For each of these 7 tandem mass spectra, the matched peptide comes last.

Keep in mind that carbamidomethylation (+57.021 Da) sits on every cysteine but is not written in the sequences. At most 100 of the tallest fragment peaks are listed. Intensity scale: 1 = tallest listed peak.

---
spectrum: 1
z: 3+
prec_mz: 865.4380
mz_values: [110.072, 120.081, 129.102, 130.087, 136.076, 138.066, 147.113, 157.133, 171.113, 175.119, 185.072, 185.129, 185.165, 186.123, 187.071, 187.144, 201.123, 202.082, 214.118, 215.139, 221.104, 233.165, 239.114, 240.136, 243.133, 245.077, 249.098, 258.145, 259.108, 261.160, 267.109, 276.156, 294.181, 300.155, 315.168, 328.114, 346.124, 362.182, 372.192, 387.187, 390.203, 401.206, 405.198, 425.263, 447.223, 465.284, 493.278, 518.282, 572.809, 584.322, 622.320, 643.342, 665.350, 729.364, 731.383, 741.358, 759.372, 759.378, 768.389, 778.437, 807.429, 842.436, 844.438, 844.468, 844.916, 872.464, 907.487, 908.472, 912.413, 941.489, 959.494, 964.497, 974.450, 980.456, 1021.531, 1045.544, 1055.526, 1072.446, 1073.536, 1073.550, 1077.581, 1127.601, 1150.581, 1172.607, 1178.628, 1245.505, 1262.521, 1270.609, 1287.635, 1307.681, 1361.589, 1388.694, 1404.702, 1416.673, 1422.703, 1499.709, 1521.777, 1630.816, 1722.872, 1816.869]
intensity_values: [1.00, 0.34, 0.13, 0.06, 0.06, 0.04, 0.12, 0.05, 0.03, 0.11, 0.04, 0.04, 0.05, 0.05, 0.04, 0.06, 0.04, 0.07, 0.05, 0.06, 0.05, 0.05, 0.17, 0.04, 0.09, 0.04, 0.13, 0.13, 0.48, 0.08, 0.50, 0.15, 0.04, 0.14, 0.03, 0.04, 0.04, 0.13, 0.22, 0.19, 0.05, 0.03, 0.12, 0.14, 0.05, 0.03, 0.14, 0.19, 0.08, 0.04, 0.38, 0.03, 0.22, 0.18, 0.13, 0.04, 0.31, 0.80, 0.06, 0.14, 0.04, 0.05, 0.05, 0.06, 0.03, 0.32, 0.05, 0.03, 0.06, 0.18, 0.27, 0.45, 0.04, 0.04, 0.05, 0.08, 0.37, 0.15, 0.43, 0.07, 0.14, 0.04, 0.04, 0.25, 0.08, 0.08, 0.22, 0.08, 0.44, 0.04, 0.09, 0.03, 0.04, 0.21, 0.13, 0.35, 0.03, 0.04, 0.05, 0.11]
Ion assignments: {"147.113": "y1", "276.156": "y2", "405.198": "y3", "518.282": "y4", "665.350": "y5", "778.437": "y6", "907.487": "y7", "964.497": "y8", "1077.581": "y9", "1178.628": "y10", "1307.681": "y11", "1422.703": "y12", "1521.777": "y13", "267.109": "b2", "493.278": "b4", "622.320": "b5", "759.378": "b6", "872.464": "b7", "959.494": "b8", "1073.536": "b9", "1172.607": "b10", "1287.635": "b11", "1416.673": "b12", "759.372": "b13++", "1630.816": "b14", "1816.869": "b16", "129.102": "y1-H2O", "130.087": "y1-NH3", "258.145": "y2-H2O", "387.187": "y3-H2O", "1404.702": "y12-H2O", "249.098": "b2-H2O", "362.182": "b3-H2O", "941.489": "b8-H2O", "1055.526": "b9-H2O", "1270.609": "b11-NH3", "1499.709": "b13-H2O", "239.114": "a2", "465.284": "a4", "731.383": "a6", "844.468": "a7", "1045.544": "a9", "171.113": "int. LG", "186.123": "int. NV-CO", "187.071": "int. GE", "187.144": "int. TL-CO", "201.123": "int. LS", "202.082": "int. SN", "214.118": "int. NV", "215.139": "int. TL", "233.165": "int. LF-CO", "243.133": "int. EL", "245.077": "int. DE", "261.160": "int. LF", "300.155": "int. LGE", "315.168": "int. LSN", "328.114": "int. DET-H2O", "346.124": "int. DET", "372.192": "int. ELF-H2O", "390.203": "int. ELF", "401.206": "int. ETLG", "447.223": "int. GELF", "110.072": "immonium H", "120.081": "immonium F"}
Putative IDs:
1) HELIEHLSNVDETLGELFLEEK: firm
Chemical formula: C115H180N28O40 | Mass error: +0.4 ppm | Backbone bonds with an ion: 19 of 21

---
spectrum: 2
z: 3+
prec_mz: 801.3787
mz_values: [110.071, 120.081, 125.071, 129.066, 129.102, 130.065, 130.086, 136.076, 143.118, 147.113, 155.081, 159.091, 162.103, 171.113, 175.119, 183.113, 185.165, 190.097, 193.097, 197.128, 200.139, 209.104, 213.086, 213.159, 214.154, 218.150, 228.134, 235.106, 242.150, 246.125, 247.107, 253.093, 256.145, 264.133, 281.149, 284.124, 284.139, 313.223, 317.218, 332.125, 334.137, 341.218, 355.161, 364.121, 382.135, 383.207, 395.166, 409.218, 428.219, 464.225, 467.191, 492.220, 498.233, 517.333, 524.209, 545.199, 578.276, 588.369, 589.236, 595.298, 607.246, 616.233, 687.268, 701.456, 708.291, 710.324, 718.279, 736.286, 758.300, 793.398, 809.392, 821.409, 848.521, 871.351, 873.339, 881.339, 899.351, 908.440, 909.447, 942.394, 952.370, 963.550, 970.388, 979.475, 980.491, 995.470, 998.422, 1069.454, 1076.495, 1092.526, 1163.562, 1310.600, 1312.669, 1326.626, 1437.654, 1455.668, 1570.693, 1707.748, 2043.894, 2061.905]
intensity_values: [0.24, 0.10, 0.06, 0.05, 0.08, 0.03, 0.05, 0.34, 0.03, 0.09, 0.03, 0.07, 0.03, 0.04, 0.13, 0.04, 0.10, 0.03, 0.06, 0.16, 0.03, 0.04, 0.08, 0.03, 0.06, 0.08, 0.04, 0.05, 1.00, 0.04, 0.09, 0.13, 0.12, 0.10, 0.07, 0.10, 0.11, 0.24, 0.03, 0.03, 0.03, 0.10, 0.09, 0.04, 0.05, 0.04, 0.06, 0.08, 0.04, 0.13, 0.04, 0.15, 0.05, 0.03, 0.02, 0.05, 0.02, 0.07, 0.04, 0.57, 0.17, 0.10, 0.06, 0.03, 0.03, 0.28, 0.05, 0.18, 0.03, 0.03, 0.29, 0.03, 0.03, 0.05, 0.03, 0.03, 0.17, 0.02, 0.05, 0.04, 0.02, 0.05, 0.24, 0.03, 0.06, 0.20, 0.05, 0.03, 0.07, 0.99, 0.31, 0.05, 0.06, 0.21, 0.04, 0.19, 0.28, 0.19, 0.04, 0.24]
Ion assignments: {"175.119": "y1", "409.218": "y3", "595.298": "y4", "710.324": "y5", "809.392": "y6", "995.470": "y7", "1092.526": "y8", "1163.562": "y9", "1326.626": "y10", "1455.668": "y11", "1570.693": "y12", "1707.748": "y13", "2061.905": "y17", "129.066": "b2", "242.150": "b3", "341.218": "b4", "1076.495": "b11", "1310.600": "b13", "578.276": "y4-NH3", "1437.654": "y11-H2O", "2043.894": "y17-H2O", "214.154": "a3", "313.223": "a4", "143.118": "int. GL-CO", "171.113": "int. GL", "185.165": "int. LV-CO", "197.128": "int. VP", "209.104": "int. AH", "213.086": "int. PD", "213.159": "int. LV", "235.106": "int. YA", "253.093": "int. HD", "256.145": "int. PW-CO", "284.124": "int. PDA", "284.139": "int. PW", "355.161": "int. PDAA", "382.135": "int. HDE", "383.207": "int. PWV", "395.166": "int. DAAH", "492.220": "int. PDAAH", "498.233": "int. PWVD", "545.199": "int. HDEY", "607.246": "int. PDAAHD", "110.071": "immonium H", "120.081": "immonium F", "136.076": "immonium Y", "159.091": "immonium W"}
Putative IDs:
1) AGLVPDAAHDEYAPWVDWFSR: firm
Chemical formula: C112H152N28O32 | Mass error: +0.6 ppm | Backbone bonds with an ion: 15 of 20 | From protein: Ribosome biogenesis protein BOP1 homolog (LOC118267906, A0A9R0ETG4) | Protein's organism: Spodoptera frugiperda

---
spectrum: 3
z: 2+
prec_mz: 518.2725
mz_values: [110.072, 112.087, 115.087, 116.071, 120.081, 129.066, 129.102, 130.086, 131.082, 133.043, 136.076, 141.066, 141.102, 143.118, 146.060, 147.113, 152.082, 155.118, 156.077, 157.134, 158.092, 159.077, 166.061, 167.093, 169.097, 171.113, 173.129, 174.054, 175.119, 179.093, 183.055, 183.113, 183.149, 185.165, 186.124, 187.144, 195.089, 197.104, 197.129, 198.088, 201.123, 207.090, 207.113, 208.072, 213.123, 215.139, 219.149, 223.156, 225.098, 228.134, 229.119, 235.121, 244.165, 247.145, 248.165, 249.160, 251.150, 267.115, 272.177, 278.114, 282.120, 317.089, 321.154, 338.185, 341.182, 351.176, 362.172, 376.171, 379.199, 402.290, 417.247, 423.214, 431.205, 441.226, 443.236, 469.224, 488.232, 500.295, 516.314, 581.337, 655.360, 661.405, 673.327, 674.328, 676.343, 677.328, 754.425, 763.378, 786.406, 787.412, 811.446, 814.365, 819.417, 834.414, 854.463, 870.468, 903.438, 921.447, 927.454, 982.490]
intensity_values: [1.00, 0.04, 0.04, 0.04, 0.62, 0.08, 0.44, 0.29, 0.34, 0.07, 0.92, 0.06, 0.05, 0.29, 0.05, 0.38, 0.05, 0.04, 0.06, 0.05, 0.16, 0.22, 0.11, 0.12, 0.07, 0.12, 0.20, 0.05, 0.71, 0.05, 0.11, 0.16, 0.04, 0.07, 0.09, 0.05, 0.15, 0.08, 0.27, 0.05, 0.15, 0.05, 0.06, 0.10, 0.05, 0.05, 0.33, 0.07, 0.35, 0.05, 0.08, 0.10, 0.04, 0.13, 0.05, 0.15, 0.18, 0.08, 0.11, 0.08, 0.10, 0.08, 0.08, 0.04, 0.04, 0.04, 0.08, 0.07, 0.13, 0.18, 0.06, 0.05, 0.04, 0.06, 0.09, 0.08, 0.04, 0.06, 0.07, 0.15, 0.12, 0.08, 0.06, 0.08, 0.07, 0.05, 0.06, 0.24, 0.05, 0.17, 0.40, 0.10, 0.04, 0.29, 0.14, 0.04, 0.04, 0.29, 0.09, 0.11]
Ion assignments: {"175.119": "y1", "338.185": "y2", "655.360": "y5", "754.425": "y6", "811.446": "y7", "225.098": "b2", "282.120": "b3", "158.092": "y1-NH3", "321.154": "y2-NH3", "207.090": "b2-H2O", "197.104": "a2", "417.247": "int. VFGL", "441.226": "int. HGVF", "110.072": "immonium H", "112.087": "immonium R-NH3", "120.081": "immonium F", "136.076": "immonium Y"}
Putative IDs:
1) SHGVFGLYR: firm
Chemical formula: C48H70N14O12 | Mass error: +0.7 ppm | Backbone bonds with an ion: 5 of 8 | From protein: Citrate transport protein (LOC118274561, A0A2H1V868) | Protein's organism: Spodoptera frugiperda

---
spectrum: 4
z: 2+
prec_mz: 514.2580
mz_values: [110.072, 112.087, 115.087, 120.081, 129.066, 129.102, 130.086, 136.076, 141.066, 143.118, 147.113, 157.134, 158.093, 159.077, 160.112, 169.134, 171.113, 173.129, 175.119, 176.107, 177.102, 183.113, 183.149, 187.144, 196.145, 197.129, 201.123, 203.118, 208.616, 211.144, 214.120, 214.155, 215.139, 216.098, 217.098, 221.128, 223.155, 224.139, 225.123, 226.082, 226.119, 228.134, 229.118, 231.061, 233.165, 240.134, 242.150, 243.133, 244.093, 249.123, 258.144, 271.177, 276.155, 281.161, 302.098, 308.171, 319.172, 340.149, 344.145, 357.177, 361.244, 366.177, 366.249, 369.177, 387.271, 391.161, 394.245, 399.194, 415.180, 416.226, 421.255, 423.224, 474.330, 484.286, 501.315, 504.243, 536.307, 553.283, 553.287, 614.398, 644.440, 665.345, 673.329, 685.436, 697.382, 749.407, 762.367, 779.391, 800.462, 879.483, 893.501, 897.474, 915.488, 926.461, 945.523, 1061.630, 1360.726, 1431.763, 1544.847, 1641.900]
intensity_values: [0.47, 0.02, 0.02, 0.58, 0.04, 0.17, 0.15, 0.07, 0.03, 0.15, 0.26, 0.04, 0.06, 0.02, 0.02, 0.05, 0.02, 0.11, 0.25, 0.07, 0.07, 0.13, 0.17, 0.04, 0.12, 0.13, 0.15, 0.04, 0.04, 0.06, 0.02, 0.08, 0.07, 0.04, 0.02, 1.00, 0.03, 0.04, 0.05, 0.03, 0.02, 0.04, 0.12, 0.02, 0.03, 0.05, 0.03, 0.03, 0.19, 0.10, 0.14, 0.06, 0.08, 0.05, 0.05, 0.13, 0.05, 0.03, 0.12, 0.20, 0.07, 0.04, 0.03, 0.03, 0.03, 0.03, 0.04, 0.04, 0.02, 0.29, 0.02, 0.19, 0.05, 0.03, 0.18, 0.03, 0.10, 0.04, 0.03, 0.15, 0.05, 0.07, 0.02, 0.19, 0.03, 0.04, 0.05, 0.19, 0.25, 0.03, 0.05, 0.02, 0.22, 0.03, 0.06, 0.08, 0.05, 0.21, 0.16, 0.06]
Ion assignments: {"147.113": "y1", "276.155": "y2", "423.224": "y3", "536.307": "y4", "665.345": "y5", "779.391": "y6", "926.461": "y7", "249.123": "b2", "129.102": "y1-H2O", "130.086": "y1-NH3", "258.144": "y2-H2O", "762.367": "y6-NH3", "221.128": "a2", "357.177": "int. NEL", "391.161": "int. FNE", "504.243": "int. FNEL", "120.081": "immonium F"}
Putative IDs:
1) TFNELFEK: firm
Chemical formula: C48H70N10O15 | Mass error: -0.7 ppm | Backbone bonds with an ion: 7 of 7

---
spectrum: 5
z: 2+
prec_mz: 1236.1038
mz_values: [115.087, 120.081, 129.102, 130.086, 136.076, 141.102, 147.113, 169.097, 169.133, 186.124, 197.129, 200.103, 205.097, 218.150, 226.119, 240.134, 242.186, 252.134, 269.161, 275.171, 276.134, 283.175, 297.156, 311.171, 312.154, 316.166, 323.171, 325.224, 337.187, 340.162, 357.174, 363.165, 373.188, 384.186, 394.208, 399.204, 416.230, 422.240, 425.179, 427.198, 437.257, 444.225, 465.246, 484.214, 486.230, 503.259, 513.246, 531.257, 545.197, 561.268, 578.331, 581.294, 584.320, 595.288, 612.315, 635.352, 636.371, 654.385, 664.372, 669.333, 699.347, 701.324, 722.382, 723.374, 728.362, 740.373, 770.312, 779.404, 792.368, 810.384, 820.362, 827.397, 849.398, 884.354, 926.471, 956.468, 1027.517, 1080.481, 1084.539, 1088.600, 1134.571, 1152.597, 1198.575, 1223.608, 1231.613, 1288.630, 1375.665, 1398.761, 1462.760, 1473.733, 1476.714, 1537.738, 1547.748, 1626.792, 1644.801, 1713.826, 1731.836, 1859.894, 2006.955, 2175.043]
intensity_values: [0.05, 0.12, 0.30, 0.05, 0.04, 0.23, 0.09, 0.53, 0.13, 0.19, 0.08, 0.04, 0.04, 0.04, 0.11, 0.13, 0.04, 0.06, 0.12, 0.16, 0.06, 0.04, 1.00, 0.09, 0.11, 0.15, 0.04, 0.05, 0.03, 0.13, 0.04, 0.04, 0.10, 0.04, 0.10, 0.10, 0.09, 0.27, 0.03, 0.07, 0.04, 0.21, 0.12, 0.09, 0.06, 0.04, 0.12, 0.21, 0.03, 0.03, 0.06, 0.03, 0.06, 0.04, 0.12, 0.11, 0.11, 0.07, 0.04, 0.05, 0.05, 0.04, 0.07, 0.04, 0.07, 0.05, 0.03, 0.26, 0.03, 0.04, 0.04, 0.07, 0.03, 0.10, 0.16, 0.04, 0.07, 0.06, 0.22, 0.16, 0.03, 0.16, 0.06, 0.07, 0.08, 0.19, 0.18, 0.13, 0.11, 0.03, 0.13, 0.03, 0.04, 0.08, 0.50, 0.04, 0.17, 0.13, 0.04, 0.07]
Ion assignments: {"147.113": "y1", "218.150": "y2", "275.171": "y3", "422.240": "y4", "578.331": "y6", "635.352": "y7", "722.382": "y8", "779.404": "y9", "926.471": "y10", "1027.517": "y11", "1084.539": "y12", "1231.613": "y13", "1288.630": "y14", "1375.665": "y15", "1476.714": "y16", "1547.748": "y17", "1644.801": "y18", "1731.836": "y19", "1859.894": "y21", "2006.955": "y22", "2175.043": "y24", "169.097": "b2", "297.156": "b3", "394.208": "b4", "465.246": "b5", "612.315": "b6", "669.333": "b7", "740.373": "b8", "827.397": "b9", "129.102": "y1-H2O", "130.086": "y1-NH3", "1626.792": "y18-H2O", "1713.826": "y19-H2O", "595.288": "b6-NH3", "810.384": "b9-NH3", "141.102": "a2", "269.161": "a3", "584.320": "a6", "200.103": "int. AQ", "205.097": "int. FG", "226.119": "int. QP", "276.134": "int. AFG", "316.166": "int. PAF", "357.174": "int. SPAT", "363.165": "int. FGAS", "373.188": "int. PAFG", "444.225": "int. QPAF", "531.257": "int. PAFGAS", "561.268": "int. PATSGF", "120.081": "immonium F"}
Putative IDs:
1) PAQPAFGASPATSGFGTFGSGGVFGAK: good
Chemical formula: C113H163N29O34 | Mass error: +0.5 ppm | Backbone bonds with an ion: 24 of 26

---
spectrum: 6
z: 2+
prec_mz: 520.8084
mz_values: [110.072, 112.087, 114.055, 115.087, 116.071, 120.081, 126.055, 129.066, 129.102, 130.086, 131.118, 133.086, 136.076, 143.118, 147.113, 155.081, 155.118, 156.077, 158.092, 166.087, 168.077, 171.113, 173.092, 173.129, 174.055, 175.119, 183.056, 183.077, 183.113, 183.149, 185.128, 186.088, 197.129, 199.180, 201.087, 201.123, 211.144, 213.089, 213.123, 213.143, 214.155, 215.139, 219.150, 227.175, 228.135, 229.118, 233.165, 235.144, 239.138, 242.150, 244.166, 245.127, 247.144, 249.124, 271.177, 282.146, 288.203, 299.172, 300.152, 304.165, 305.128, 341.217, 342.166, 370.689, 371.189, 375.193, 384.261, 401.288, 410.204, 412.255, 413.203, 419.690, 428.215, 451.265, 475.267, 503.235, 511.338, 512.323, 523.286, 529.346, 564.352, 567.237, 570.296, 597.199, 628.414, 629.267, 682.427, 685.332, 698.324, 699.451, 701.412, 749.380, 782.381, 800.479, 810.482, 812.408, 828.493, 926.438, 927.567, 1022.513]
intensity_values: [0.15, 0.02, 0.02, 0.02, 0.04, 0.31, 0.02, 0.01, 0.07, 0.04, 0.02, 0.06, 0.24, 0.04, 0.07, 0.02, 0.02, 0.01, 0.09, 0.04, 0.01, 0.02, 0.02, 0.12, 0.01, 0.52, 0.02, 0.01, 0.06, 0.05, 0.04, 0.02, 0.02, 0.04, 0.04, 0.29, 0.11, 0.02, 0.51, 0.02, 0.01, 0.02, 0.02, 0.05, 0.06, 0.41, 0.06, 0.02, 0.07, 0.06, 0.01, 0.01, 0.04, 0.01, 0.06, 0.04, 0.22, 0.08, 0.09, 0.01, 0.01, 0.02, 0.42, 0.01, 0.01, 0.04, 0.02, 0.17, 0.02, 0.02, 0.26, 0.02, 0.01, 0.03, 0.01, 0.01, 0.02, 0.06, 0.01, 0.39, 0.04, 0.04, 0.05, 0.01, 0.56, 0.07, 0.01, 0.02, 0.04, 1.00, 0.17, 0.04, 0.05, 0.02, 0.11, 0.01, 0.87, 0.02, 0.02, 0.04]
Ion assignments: {"175.119": "y1", "288.203": "y2", "401.288": "y3", "529.346": "y4", "628.414": "y5", "699.451": "y6", "828.493": "y7", "927.567": "y8", "114.055": "b1", "213.123": "b2", "342.166": "b3", "413.203": "b4", "158.092": "y1-NH3", "271.177": "y2-NH3", "384.261": "y3-NH3", "511.338": "y4-H2O", "512.323": "y4-NH3", "682.427": "y6-NH3", "810.482": "y7-H2O", "185.128": "a2", "143.118": "int. AV-CO", "171.113": "int. AV", "173.092": "int. EA-CO", "183.077": "int. EA-H2O", "199.180": "int. IL-CO", "201.087": "int. EA", "201.123": "int. VE-CO", "214.155": "int. QI-CO", "227.175": "int. IL", "228.135": "int. VQ", "229.118": "int. VE", "242.150": "int. QI", "299.172": "int. AVQ", "341.217": "int. VQI", "412.255": "int. AVQI", "428.215": "int. EAVQ", "112.087": "immonium R-NH3"}
Putative IDs:
1) [+42.0106]-AVEAVQILR: firm
Chemical formula: C46H81N13O14 | Mass error: -0.3 ppm | Backbone bonds with an ion: 8 of 8

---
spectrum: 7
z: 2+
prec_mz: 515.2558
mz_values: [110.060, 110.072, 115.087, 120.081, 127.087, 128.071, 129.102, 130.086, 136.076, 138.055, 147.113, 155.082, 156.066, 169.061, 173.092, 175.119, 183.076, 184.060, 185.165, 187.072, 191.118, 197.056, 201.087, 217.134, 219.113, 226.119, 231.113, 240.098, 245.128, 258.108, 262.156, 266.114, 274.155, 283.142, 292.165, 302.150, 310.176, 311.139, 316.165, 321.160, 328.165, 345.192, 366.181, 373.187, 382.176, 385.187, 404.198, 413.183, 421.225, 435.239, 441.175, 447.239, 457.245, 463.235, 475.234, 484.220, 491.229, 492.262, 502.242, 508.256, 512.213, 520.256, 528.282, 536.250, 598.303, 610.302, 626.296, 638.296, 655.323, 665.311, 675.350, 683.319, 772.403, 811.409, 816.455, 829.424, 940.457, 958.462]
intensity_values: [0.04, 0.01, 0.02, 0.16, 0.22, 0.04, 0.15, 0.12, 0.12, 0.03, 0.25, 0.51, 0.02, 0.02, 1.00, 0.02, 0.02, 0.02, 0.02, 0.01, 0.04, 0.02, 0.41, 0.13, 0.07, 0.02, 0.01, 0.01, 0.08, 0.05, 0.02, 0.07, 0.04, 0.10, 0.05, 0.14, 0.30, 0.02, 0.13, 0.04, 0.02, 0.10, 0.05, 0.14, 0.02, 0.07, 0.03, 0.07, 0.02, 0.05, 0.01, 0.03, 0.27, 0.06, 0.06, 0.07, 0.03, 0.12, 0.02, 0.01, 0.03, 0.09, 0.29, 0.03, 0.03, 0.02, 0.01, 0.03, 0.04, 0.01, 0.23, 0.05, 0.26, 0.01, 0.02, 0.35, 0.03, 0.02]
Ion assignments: {"147.113": "y1", "310.176": "y2", "457.245": "y3", "528.282": "y4", "675.350": "y5", "772.403": "y6", "829.424": "y7", "958.462": "y8", "201.087": "b2", "258.108": "b3", "129.102": "y1-H2O", "130.086": "y1-NH3", "292.165": "y2-H2O", "940.457": "y8-H2O", "183.076": "b2-H2O", "240.098": "b3-H2O", "484.220": "b5-H2O", "173.092": "a2", "127.087": "int. GP-CO", "155.082": "int. GP", "169.061": "int. EG-H2O", "187.072": "int. EG", "191.118": "int. FA-CO", "217.134": "int. PF-CO", "219.113": "int. FA", "245.128": "int. PF", "283.142": "int. FY-CO", "302.150": "int. GPF", "311.139": "int. FY", "316.165": "int. PFA", "366.181": "int. FAF", "373.187": "int. GPFA", "382.176": "int. AFY", "463.235": "int. PFAF", "626.296": "int. PFAFY", "120.081": "immonium F", "136.076": "immonium Y"}
Putative IDs:
1) AEGPFAFYK: firm
Chemical formula: C51H68N10O13 | Mass error: +0.3 ppm | Backbone bonds with an ion: 8 of 8 | From protein: Citrate transport protein (LOC118274561, A0A2H1V868) | Protein's organism: Spodoptera frugiperda

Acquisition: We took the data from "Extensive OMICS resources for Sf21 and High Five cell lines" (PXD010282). Species in the dataset: Spodoptera frugiperda and Trichoplusia ni. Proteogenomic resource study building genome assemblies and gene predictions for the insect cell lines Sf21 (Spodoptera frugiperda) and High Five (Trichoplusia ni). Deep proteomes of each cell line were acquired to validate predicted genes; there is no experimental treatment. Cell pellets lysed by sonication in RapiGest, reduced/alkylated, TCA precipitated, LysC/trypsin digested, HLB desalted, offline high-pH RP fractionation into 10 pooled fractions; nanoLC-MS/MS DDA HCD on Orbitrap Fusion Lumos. Peptides were generated by digestion with trypsin. These are deconvoluted peaks, so an ion of higher charge, the precursor included, can appear at its 1+ m/z.